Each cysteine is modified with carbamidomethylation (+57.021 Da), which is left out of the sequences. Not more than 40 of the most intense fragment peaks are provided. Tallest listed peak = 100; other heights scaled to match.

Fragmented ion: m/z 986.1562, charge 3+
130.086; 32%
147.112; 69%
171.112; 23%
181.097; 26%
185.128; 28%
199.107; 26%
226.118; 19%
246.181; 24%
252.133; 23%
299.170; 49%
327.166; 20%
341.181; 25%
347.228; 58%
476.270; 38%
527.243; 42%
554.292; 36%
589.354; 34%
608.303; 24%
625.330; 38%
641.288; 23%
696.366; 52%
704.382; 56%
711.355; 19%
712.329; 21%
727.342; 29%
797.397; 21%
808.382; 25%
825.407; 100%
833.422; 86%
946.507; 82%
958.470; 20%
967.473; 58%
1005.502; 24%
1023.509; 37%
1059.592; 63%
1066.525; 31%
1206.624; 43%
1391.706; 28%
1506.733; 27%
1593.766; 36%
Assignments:
ion	m/z
y1-NH3	130.09
y1	147.11
internal-PT-CO	171.11
internal-PT-H2O	181.10
b2	185.13
internal-PT	199.11
y2	246.18
b3	299.17
internal-PSAA	327.17
internal-PTAA	341.18
y3	347.23
y4	476.27
internal-PSAAAE	527.24
b6	554.29
y5	589.35
b7-NH3	608.30
b7	625.33
b8	696.37
y6	704.38
b9-NH3	808.38
b9	825.41
y7	833.42
y8	946.51
y18-H2O²⁺	958.47
y18²⁺	967.47
b11-H2O	1005.50
b11	1023.51
y9	1059.59
y20²⁺	1066.53
y10	1206.62
y12	1391.71
y13	1506.73
y14	1593.77
Rank 1: LANPSAAAEPTPTAASDGQM[Oxidation]LLEDLETVK - confident
Modifications: oxidation on M20
Monoisotopic mass: 2955.4383 Da
Precursor error: +2.9 ppm
Share of listed intensity explained: 90%
Cleavages seen: 20 of 28
Source protein: mitogen-activated protein kinase kinase (AXG93_3384s1920, A0A176WF22)
Residues: 104-132
Protein's organism: Marchantia polymorpha
Residues whose order the peaks leave open: L1-A2, P4-A6, P10-T11, P12-A15, G18-Q19

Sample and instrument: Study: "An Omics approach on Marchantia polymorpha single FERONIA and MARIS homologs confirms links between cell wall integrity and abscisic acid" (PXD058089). Sample origin: Marchantia polymorpha. Sample details: run type: fraction series; material: thallus with rhizoids; pooled conditions: Tak-1, Tak-2, Mpfer-1, Mpmri-1; extract: strong cation exchange fractionation; fraction: SCX fraction 5. For digestion, trypsin was used. Instrument: Q Exactive Plus, HCD.